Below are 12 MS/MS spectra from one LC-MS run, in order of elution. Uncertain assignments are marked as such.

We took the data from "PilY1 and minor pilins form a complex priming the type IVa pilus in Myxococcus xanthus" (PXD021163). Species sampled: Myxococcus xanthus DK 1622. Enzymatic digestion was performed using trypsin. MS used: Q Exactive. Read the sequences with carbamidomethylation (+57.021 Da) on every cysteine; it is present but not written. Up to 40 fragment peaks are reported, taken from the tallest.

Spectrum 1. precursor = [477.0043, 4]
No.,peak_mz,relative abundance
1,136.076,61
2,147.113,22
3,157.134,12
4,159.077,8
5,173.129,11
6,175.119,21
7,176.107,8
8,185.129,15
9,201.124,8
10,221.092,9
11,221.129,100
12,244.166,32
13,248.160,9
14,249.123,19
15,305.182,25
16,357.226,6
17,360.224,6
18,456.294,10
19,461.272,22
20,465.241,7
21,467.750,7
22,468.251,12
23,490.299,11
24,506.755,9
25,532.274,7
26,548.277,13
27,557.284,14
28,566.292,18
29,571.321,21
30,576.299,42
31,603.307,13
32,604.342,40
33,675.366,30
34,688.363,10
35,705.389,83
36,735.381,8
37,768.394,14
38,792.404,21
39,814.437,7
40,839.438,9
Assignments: 147.113: y(1) | 248.160: y(2) | 305.182: y(3) | 357.226: b(3) | 456.294: b(4) | 461.272: y(5) | 465.241: b(8)^2 | 506.755: b(9)-H2O^2 | 557.284: b(10)-H2O^2 | 566.292: b(10)^2 | 571.321: b(5) | 576.299: y(6) | 675.366: y(7) | 792.404: b(15)-NH3^2 | 814.437: b(7)
Call: RVTVDKDN[Deamidated]TTVVDGVGTK
ID confidence: 98%

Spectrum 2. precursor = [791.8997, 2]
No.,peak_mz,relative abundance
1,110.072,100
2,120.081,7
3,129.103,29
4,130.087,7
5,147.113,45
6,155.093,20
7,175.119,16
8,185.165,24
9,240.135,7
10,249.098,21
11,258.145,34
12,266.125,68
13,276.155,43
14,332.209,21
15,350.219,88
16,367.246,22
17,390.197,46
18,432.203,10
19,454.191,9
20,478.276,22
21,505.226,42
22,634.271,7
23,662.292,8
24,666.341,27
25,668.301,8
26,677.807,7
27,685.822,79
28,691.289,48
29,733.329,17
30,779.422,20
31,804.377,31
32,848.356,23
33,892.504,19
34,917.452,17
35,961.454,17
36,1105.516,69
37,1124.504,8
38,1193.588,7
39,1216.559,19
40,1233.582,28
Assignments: 110.072: imm H | 129.103: y(1)-H2O | 130.087: y(1)-NH3 | 147.113: y(1) | 185.165: a(2) | 258.145: y(2)-H2O | 266.125: int(HQ) | 276.155: y(2) | 332.209: b(3)-H2O | 350.219: b(3) | 390.197: y(3) | 478.276: b(4) | 505.226: y(4) | 634.271: y(5) | 666.341: b(6) | 685.822: y(12)^2 | 691.289: y(6) | 779.422: b(7) | 804.377: y(7) | 892.504: b(8) | 917.452: y(8) | 1105.516: y(10) | 1193.588: b(11) | 1216.559: y(11)-NH3 | 1233.582: y(11)
Call: LVHQGMILGEN[Deamidated]NEK
ID confidence: 85%
Other contenders: LVHQGMILGENN[Deamidated]EK, probability 15%
Too few site-determining ions to place the modification firmly.

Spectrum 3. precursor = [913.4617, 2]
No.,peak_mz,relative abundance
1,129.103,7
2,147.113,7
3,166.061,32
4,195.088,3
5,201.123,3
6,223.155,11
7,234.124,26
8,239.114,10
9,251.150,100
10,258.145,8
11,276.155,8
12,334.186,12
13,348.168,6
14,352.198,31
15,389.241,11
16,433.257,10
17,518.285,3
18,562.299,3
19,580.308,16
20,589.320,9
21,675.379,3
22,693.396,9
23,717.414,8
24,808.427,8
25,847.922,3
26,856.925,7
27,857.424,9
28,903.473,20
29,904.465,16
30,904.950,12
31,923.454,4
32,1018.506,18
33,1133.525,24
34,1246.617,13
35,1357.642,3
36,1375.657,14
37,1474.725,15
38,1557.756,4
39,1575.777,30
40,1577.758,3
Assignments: 129.103: y(1)-H2O | 147.113: y(1) | 201.123: int(TV) | 223.155: a(2) | 239.114: int(HT) | 251.150: b(2) | 258.145: y(2)-H2O | 276.155: y(2) | 334.186: b(3)-H2O | 352.198: b(3) | 389.241: y(3) | 433.257: b(4)-H2O | 518.285: y(4) | 562.299: b(5)-H2O | 580.308: b(5) | 589.320: y(5) | 675.379: b(6)-H2O | 693.396: b(6) | 717.414: y(6) | 808.427: b(7) | 847.922: y(15)-H2O^2 | 856.925: y(15)^2 | 857.424: y(15)^2 M+1 | 903.473: y(8) | 904.465: parent-H2O^2 | 904.950: parent-NH3^2 | 923.454: b(8) | 1018.506: y(9) | 1133.525: y(10) | 1246.617: y(11) | 1357.642: y(12)-H2O | 1375.657: y(12) | 1474.725: y(13) | 1557.756: y(14)-H2O | 1575.777: y(14)
Call: IHTVELN[Deamidated]DGEKAELEK
ID confidence: 99%

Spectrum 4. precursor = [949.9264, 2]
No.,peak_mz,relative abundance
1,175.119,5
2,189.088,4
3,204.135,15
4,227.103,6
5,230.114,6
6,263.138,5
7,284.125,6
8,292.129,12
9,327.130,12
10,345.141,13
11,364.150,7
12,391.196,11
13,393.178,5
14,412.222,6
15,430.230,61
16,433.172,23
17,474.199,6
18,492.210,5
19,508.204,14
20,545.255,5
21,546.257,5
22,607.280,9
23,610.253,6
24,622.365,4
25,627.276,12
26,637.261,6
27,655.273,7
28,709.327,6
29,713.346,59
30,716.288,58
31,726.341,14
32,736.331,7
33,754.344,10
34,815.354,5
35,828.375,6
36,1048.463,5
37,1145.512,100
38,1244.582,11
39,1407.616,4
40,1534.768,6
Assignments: 204.135: y(2) | 227.103: int(PE) | 230.114: int(TQ) | 263.138: int(YV) | 284.125: int(DPA) | 292.129: int(QY) | 327.130: int(N[Deamidated]TQ-H2O) | 345.141: int(N[Deamidated]TQ) | 364.150: b(3) | 391.196: int(QYV) | 393.178: int(TQY) | 412.222: y(4)-H2O | 430.230: y(4) | 433.172: int(PGYD) | 474.199: b(4)-H2O | 492.210: b(4) | 508.204: int(N[Deamidated]TQY) | 545.255: y(5) | 627.276: a(5) | 637.261: b(5)-H2O | 655.273: b(5) | 713.346: y(7) | 736.331: b(6)-H2O | 754.344: b(6) | 828.375: y(8) | 1048.463: y(10) | 1145.512: y(11) | 1244.582: y(12)
Call: FN[Deamidated]TQYVPGYDPADPEGK
ID confidence: 98%

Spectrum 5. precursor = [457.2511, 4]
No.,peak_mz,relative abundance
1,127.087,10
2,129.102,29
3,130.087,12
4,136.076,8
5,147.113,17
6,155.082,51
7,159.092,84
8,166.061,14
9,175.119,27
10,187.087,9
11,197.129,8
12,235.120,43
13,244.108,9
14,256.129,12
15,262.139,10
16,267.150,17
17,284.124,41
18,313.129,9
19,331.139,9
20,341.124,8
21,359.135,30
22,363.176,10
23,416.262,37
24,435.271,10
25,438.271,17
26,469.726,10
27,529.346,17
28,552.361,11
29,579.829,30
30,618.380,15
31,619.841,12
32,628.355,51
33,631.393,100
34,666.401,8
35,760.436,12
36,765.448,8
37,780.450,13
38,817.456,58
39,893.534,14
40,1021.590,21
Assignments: 159.092: imm W | 175.119: y(1) | 359.135: int(N[Deamidated]GW) | 363.176: int(PHQ) | 416.262: y(4) | 529.346: y(5) | 579.829: y(10)^2 | 619.841: y(11)-NH3^2 | 628.355: y(11)^2 | 666.401: y(6) | 780.450: y(7) | 893.534: y(8) | 1021.590: y(9)
Call: VN[Deamidated]GWLPHQINHLGLAR
ID confidence: 90%

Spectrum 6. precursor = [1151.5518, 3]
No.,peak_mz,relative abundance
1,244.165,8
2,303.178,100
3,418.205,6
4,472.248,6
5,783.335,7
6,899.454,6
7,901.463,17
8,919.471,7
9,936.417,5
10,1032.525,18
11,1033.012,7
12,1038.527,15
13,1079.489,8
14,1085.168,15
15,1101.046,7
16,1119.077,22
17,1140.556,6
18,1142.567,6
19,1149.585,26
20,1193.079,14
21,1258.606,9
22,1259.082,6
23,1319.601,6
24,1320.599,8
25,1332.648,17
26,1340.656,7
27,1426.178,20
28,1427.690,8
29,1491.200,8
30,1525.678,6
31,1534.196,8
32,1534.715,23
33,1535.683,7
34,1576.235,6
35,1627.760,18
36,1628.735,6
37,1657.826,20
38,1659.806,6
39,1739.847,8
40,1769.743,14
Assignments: 303.178: y(2) | 418.205: y(3) | 472.248: b(4) | 901.463: y(7) | 936.417: b(8) | 1032.525: y(16)^2 | 1038.527: y(8) | 1085.168: y(26)^3 | 1101.046: y(17)^2 | 1140.556: y(18)-H2O^2 | 1149.585: y(18)^2 | 1193.079: y(19)^2 | 1258.606: y(20)^2 | 1426.178: y(23)^2 | 1525.678: b(13) | 1534.196: y(25)^2
Call: VVWSEGMFMSPHHLQQQDLYHEQLLDQR at M+1
ID confidence: 90%

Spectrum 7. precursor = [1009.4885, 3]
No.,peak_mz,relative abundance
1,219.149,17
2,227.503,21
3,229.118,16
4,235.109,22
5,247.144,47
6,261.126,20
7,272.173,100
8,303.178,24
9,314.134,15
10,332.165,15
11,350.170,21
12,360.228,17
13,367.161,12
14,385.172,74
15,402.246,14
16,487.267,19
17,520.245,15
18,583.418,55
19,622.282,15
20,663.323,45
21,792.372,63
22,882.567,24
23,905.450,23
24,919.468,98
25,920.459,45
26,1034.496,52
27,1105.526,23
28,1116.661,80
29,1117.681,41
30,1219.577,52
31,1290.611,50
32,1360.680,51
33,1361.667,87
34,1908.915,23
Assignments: 219.149: a(2) | 247.144: b(2) | 303.178: y(3) | 332.165: y(6)^2 | 360.228: b(3) | 402.246: y(4) | 663.323: y(6) | 792.372: y(7) | 905.450: y(8) | 1034.496: y(9) | 1105.526: y(10) | 1219.577: y(11) | 1290.611: y(12) | 1361.667: y(13)
Call: FVIAGN[Deamidated]GSVASSSVAQSTAANAELETCVAGR at M+1
ID confidence: 85%
Other contenders: something else, probability 15%

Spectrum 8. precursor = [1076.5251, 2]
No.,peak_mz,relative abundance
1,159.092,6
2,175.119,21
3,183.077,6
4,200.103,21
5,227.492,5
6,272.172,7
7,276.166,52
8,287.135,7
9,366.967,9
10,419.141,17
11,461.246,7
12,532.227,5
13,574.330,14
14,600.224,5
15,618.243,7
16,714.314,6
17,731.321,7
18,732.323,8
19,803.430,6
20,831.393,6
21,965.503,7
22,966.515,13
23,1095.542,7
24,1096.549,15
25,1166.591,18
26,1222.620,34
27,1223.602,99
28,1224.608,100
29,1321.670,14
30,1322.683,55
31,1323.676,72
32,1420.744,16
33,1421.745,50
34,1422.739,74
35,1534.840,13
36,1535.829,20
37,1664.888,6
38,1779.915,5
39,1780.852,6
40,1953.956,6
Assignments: 175.119: y(1) | 183.077: b(2)-NH3 | 200.103: b(2) | 276.166: y(2) | 287.135: b(3) | 419.141: int(SSDE) | 600.224: b(6)-H2O | 618.243: b(6) | 714.314: b(7)-NH3 | 731.321: b(7) | 803.430: y(7) | 966.515: y(8) | 1095.542: y(9) | 1166.591: y(10) | 1223.602: y(11) | 1224.608: y(11) M+1 | 1322.683: y(12) | 1323.676: y(12) M+1 | 1421.745: y(13) | 1422.739: y(13) M+1 | 1534.840: y(14)
Call: AQSSDEIVVGAEYEVLAN[Deamidated]TR
ID confidence: 50%
Other contenders: something else, probability 50%

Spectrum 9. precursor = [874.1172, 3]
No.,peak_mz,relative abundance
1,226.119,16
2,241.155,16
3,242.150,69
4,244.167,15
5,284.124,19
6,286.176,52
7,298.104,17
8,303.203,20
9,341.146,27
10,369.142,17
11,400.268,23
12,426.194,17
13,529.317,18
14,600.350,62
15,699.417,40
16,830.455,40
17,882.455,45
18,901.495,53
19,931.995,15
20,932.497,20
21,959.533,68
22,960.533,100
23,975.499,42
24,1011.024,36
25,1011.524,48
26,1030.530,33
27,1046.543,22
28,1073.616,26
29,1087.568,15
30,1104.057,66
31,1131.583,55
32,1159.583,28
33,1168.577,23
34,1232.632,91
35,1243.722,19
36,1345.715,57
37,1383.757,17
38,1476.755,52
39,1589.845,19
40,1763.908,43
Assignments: 242.150: int(LQ) | 244.167: y(2) | 286.176: b(3) | 400.268: y(3) | 600.350: y(5) | 699.417: y(6) | 830.455: y(7) | 882.455: y(16)^2 | 901.495: y(8) | 931.995: y(17)^2 | 932.497: y(17)^2 M+1 | 975.499: y(18)^2 | 1011.024: y(19)^2 | 1011.524: y(19)^2 M+1 | 1030.530: y(9) | 1046.543: y(20)^2 | 1104.057: y(21)^2 | 1131.583: y(10) | 1159.583: y(22)-NH3^2 | 1232.632: y(11) | 1345.715: y(12) | 1476.755: y(13) | 1589.845: y(14) | 1763.908: y(16)
Call: TALQN[Deamidated]AASVSSLMLTTEAMVAERPK
ID confidence: 98%

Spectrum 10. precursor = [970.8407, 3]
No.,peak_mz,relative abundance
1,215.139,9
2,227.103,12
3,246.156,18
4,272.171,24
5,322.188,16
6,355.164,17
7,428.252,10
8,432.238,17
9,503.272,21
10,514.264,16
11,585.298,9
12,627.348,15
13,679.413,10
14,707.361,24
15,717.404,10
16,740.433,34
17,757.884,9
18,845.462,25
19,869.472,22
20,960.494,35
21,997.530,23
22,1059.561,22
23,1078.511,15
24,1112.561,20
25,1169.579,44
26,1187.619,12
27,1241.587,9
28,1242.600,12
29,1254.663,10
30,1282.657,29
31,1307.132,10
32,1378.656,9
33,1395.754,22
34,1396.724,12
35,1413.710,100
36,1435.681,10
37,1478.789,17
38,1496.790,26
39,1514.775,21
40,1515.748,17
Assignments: 215.139: int(LT) | 227.103: int(PE) | 246.156: y(2) | 355.164: int(PEQ) | 432.238: y(3) | 503.272: y(4) | 514.264: b(4) | 585.298: b(10)^2 | 627.348: b(5) | 707.361: y(12)^2 | 717.404: y(6) | 740.433: b(6) | 757.884: y(13)^2 | 845.462: y(7) | 869.472: b(7) | 960.494: y(8) | 997.530: b(8) | 1059.561: y(9) | 1112.561: b(9) | 1169.579: b(10) | 1187.619: y(10) | 1254.663: a(11) | 1282.657: b(11) | 1395.754: b(12) | 1413.710: y(12) | 1478.789: b(13)-H2O | 1496.790: b(13) | 1514.775: y(13)
Call: REIDIIEQN[Deamidated]GILTPEQVDQTLAWAR at M+1
ID confidence: 90%

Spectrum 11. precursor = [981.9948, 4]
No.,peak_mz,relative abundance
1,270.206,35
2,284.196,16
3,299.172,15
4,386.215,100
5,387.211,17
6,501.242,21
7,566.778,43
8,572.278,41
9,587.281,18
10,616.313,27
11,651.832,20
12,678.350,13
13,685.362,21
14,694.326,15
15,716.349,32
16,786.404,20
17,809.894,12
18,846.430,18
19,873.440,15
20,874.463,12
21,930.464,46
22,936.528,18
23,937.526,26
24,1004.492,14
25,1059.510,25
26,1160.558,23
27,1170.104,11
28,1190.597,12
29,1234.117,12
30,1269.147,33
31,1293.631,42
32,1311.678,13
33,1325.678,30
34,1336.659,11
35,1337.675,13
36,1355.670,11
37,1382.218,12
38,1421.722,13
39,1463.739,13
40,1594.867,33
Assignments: 299.172: int(AQV) | 386.215: y(3) | 501.242: y(4) | 566.778: b(11)^2 | 572.278: y(5) | 616.313: b(12)^2 | 651.832: b(13)^2 | 685.362: y(6) | 694.326: b(6) | 716.349: b(14)^2 | 786.404: y(7) | 846.430: b(23)^3 | 873.440: y(8) | 930.464: y(9) | 1004.492: b(10) | 1059.510: y(10) | 1160.558: y(11) | 1269.147: b(23)^2 | 1325.678: b(24)^2 | 1337.675: y(24)-H2O^2 | 1382.218: b(25)^2
Call: AVHDRDPAAAQVAEWIELLHDQALLTEGSTIADPNR at M+2
ID confidence: 85%
Other contenders: AVHDRDPAAAQVAEWIELLHDQ[Deamidated]ALLTEGSTIADPNR at M+1, probability 5%
A deamidated peptide is hard to tell from a heavier isotope of the unmodified one.

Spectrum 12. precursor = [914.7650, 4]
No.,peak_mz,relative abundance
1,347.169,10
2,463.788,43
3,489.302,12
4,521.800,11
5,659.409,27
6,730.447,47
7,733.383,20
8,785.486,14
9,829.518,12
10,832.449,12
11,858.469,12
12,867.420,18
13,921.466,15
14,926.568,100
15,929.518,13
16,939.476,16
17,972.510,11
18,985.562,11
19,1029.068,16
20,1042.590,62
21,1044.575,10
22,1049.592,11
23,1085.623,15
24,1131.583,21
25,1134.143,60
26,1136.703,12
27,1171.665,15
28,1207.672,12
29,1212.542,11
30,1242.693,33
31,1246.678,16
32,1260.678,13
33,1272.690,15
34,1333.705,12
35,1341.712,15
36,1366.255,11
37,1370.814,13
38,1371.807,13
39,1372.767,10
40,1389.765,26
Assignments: 463.788: y(10)^2 | 489.302: y(5) | 659.409: y(7) | 730.447: y(8) | 785.486: b(7) | 829.518: y(9) | 926.568: y(10) | 985.562: y(19)^2 | 1029.068: y(20)^2 | 1085.623: y(21)^2 | 1134.143: y(22)^2 | 1136.703: y(12) | 1207.672: y(23)^2 | 1242.693: b(12) | 1260.678: b(23)^2 | 1370.814: y(14) | 1371.807: y(14) M+1 | 1389.765: b(13)
Call: IKDITLTGATVEFPLSITNRN[Deamidated]SFPLPVAGITGALK
ID confidence: 45%
Other contenders: IKDITLTGATVEFPLSITN[Deamidated]RNSFPLPVAGITGALK, probability 40%; something else, probability 15%
Too few site-determining ions to place the modification firmly.